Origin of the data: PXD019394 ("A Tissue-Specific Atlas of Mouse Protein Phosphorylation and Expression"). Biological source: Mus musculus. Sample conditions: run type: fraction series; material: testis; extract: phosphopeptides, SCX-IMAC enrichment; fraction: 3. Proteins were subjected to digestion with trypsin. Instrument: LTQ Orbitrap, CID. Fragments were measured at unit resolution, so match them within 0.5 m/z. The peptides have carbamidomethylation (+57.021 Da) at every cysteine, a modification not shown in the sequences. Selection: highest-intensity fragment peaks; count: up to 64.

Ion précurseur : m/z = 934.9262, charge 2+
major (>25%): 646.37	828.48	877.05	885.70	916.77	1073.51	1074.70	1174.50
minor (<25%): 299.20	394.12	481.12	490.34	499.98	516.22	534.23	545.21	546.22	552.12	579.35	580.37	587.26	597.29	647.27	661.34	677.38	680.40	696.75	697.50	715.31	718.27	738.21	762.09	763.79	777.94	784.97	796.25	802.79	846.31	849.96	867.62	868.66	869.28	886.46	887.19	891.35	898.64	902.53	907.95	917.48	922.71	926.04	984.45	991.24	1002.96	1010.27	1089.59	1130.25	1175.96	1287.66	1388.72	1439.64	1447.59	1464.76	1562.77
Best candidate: S[Phospho]PESTLTPTLNQNVCK (prob. 98%)
Modifications: phosphorylation on S1 | Theoretical neutral mass: 1867.8387 Da | Precursor mass error: -0.5 ppm | Bonds covered: 7 of 15 | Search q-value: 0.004 | Species: Mus musculus | Precursor neutral mass: 1867.838 Da | Order taken from the database: S1-P2, P8-V14, C15-K16
Fragment annotation:
- 394.12: b3
- 481.12: b4
- 597.29: b6-H3PO4
- 738.21: y13²⁺
- 796.25: b7
- 802.79: y14²⁺
- 885.70: precursor-H3PO4²⁺
- 926.04: precursor-H2O²⁺
- 1073.51: y9
- 1074.70: y9 13C
- 1174.50: y10
- 1287.66: y11
- 1388.72: y12
- 1464.76: b14-H3PO4
- 1562.77: b14